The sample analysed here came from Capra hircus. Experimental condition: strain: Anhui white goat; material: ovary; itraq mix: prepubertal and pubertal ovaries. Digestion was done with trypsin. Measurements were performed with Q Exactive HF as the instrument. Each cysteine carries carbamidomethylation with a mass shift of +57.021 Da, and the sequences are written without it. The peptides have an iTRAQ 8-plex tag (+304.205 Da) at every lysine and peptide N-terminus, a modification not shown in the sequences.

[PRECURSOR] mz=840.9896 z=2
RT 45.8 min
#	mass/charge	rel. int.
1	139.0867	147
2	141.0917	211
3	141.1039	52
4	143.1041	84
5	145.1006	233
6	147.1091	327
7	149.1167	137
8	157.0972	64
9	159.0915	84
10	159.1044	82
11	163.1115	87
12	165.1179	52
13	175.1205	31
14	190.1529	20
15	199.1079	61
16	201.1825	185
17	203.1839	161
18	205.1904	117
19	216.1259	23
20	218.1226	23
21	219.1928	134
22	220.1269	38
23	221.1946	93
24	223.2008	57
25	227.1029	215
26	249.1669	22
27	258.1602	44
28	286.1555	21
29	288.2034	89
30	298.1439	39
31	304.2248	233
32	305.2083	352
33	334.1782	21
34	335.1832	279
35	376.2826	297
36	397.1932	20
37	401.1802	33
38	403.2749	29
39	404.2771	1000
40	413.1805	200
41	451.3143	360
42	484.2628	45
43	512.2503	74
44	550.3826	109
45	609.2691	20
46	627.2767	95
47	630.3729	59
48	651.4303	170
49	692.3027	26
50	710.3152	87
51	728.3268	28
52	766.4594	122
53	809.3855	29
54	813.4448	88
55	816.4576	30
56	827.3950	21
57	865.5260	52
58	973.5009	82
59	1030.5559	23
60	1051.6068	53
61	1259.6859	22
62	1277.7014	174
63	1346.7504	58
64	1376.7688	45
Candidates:
1. VPEWVDTVK, 0.99
Mods: only the fixed ones
Theoretical neutral mass: 1679.9708 Da
Backbone bonds with an ion: 7 of 8
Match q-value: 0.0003
Precursor neutral mass: 1679.965 Da
Residues the ladder does not order: P2-E3
Fragment assignments:
451.3143,y1
550.3826,y2
651.4303,y3
766.4594,y4
865.5260,y5
1051.6068,y6
1277.7014,y8
404.2771,b1
630.3729,b3
816.4576,b4
1030.5559,b6
1259.6859,y8-H2O
376.2826,a1
401.1802,int WVD
413.1805,int PEW
512.2503,int PEWV
627.2767,int PEWVD
728.3268,int PEWVDT
159.0915,immonium W